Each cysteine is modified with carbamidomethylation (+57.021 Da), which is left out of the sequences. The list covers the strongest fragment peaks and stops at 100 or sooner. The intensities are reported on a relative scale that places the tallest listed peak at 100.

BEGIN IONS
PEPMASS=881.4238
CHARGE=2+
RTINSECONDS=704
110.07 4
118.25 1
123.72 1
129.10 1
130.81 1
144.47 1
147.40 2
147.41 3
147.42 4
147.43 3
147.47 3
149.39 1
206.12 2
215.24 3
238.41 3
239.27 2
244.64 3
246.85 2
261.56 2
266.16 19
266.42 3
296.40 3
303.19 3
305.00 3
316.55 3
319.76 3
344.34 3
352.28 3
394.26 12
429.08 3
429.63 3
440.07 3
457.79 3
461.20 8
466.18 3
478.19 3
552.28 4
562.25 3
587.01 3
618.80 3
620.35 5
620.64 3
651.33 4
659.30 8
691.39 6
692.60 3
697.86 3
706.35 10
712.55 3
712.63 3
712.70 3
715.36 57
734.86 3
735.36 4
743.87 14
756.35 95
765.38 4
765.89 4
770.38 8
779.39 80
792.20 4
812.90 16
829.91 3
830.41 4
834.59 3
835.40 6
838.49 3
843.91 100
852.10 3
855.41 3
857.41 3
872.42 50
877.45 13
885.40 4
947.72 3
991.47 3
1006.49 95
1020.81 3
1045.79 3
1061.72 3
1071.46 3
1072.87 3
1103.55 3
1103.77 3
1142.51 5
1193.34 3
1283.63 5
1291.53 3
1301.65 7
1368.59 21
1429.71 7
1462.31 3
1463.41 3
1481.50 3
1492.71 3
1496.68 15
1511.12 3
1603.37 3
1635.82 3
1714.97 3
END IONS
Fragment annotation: 461.20 -> y(5); 562.25 -> y(6) +T; 659.30 -> y(7) +P; 756.35 -> y(8) +P; 885.40 -> y(9) +E; 1071.46 -> y(11) +GE; 1142.51 -> y(12) +A; 1368.59 -> y(14) +PE; 1496.68 -> y(15) +K; 812.90 -> y(16)^2+ +K; 266.16 -> b(2) +HK; 394.26 -> b(3) +K; 620.35 -> b(5) +PE; 691.39 -> b(6) +A; 877.45 -> b(8) +GE; 1006.49 -> b(9) +E; 1103.55 -> b(10) +P; 552.28 -> b(10)^2+; 1301.65 -> b(12) +PT; 651.33 -> b(12)^2+; 1429.71 -> b(13) +Q; 715.36 -> b(13)^2+; 743.87 -> b(14)^2+ +G; 779.39 -> b(15)^2+ +A; 843.91 -> b(16)^2+ +E; 1283.63 -> b(12)-H2O; 706.35 -> b(13)-H2O^2+; 734.86 -> b(14)-H2O^2+; 735.36 -> b(14)-NH3^2+; 770.38 -> b(15)-H2O^2+; 872.42 -> precursor-H2O^2+; 110.07 -> Imm-H
Peptide call: HKKPEAGEEPPTQGAEG 99%
PTMs: none | Chemical formula: C74H116N22O28 | Theoretical neutral mass: 1760.8329 Da | Error: +0.1 ppm | Bond coverage: 14 of 16 | Neutral mass: 1760.833 Da | Order not fixed by the main ion series: P4-E5, G7-E8

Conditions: Sample conditions: run type: standard. Fragmentation | HCD. The sample consists of synthetic peptides.